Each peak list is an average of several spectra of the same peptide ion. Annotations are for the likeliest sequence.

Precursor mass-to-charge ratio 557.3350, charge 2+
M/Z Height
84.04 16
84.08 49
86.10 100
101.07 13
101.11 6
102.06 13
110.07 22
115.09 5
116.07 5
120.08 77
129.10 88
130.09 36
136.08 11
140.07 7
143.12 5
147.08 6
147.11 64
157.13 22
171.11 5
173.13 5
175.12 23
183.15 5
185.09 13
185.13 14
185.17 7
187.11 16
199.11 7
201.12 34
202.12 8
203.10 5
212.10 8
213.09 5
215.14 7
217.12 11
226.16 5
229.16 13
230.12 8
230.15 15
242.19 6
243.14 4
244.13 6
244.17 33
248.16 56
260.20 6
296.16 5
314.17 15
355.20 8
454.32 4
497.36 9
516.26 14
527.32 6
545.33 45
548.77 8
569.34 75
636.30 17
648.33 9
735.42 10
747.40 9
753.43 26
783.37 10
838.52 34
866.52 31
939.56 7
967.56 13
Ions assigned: 84.08 imm. K-NH3, 86.10 imm. L/I, 101.11 imm. K, 129.10 y1-H2O, 130.09 y1-NH3, 147.11 y1, 157.13 a2, 173.13 SI-CO internal, 185.09 PS internal, 185.13 b2, 201.12 SI internal, 202.12 SI internal+i, 213.09 DP internal, 215.14 IT internal, 230.15 y2-H2O, 248.16 y2, 454.32 b4, 527.32 y5-H2O, 545.33 y5, 569.34 b5, 735.42 b7-H2O, 753.43 b7, 838.52 a8, 866.52 b8, 939.56 a9, 967.56 b9
Likeliest peptide: AILRDPSITK
Reliability: very strong, 99%
Molecular formula: C49H88N14O15; Calculated mass: 1112.6554 Da; Explained intensity: 63%; Organism: Escherichia coli; Order not shown by the fragments: A1-I2, L3-R4, P6-S7

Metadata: In terms of species, the sample is from Escherichia coli. Fragmented using HCD.